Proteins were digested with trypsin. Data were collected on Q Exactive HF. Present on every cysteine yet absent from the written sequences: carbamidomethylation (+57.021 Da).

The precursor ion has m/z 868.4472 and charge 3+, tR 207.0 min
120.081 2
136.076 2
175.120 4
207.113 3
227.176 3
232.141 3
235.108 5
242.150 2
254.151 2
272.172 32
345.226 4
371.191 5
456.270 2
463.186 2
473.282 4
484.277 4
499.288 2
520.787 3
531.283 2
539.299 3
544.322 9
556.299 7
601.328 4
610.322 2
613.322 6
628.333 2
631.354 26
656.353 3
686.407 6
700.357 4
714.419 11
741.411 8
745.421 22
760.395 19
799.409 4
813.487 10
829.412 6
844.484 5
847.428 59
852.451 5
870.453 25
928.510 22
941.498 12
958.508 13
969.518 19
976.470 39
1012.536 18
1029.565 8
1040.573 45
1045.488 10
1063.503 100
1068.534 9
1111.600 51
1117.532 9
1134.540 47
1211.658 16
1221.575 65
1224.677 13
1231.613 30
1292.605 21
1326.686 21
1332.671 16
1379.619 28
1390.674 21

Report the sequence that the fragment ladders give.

The precursor sits at m/z 868.4472 with charge 3+, so the neutral mass is 2602.320 Da.

y series, read from the C-terminus, beginning at water plus a proton (19.018):
y1 175.120: +156.102 = R
y2 232.141: +57.021 = G
y3 345.226: +113.085 = L/I
y4 473.282: +128.056 = Q
y5 544.322: +71.040 = A
y6 631.354: +87.032 = S
y7 760.395: +129.041 = E
y8 847.428: +87.033 = S
y9 976.470: +129.042 = E
y10 1063.503: +87.033 = S
y11 1134.540: +71.037 = A
y12 1221.575: +87.035 = S
y13 1292.605: +71.030 = A
y14 1379.619: +87.014 = S
What remains between the final y ion and the whole peptide (MH+)? 1223.71 = a stretch of undetermined residues

b ladder from the N-terminus, baseline proton = 1.007:
b(n) 242.150: +241.143 = a gap (could be L/I + Q, in either order)
b(n) 371.191: +129.041 = E
b(n) 484.277: +113.086 = L/I
b(n) 613.322: +129.045 = E
b(n) 741.411: +128.089 = K
b(n) 870.453: +129.042 = E
b(n) 969.518: +99.065 = V
b(n) 1040.573: +71.055 = A
b(n) 1111.600: +71.027 = A
b(n) 1224.677: +113.077 = L/I

That gives {241.143}ELEKEVAALSASASESESAQLGR; these steps do not settle the rest. Read L as L or I.

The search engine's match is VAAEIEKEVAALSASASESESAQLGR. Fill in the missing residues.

VAA weighs 241.143, for the gap of 241.143.
The peptide's calculated mass is 2602.309 Da.

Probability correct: 99%
Interpreted peaks: 175.120 (y1); 232.141 (y2); 242.150 (b3); 345.226 (y3); 371.191 (b4); 473.282 (y4); 484.277 (b5); 520.787 (b10 2+); 544.322 (y5); 556.299 (b11 2+); 613.322 (b6); 631.354 (y6); 656.353 (b13 2+); 741.411 (b7); 760.395 (y7); 829.412 (y8-H2O); 847.428 (y8); 852.451 (b8-H2O); 870.453 (b8); 969.518 (b9); 976.470 (y9); 1040.573 (b10); 1045.488 (y10-H2O); 1063.503 (y10); 1111.600 (b11); 1117.532 (y11-NH3); 1134.540 (y11); 1221.575 (y12); 1224.677 (b12); 1292.605 (y13); 1379.619 (y14)
Further peaks fit a co-eluting peptide: AYIDSM(ox)LDVLLTDPR [z=2] - 235.108 (b2); 272.172 (y2); 601.328 (y5); 714.419 (y6); 813.487 (y7); 928.510 (y8)